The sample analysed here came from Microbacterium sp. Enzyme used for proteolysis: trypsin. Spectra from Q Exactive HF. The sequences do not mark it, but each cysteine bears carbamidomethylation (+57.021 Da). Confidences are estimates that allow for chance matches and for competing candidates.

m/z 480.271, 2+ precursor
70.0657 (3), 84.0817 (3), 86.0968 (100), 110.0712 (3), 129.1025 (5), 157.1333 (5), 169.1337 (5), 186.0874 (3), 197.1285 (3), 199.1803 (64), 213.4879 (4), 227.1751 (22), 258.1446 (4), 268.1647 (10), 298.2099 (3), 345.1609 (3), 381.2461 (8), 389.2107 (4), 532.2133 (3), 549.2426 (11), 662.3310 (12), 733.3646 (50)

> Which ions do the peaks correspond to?
y3 (389.2107); y4 (549.2426); y5 (662.3310); y6 (733.3646); b2 (227.1751); b3 (298.2099); y1-H2O (129.1025); y2-NH3 (258.1446); y4-NH3 (532.2133); a2 (199.1803); ALC internal (345.1609); imm. K-NH3 (84.0817); imm. L/I (86.0968)

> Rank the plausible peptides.
IIALCNQK (very strong)

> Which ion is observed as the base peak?
The peak at m/z 86.0968 is assigned to imm. L/I, which represents the immonium ion of leucine or isoleucine.

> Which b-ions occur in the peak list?
b2 and b3.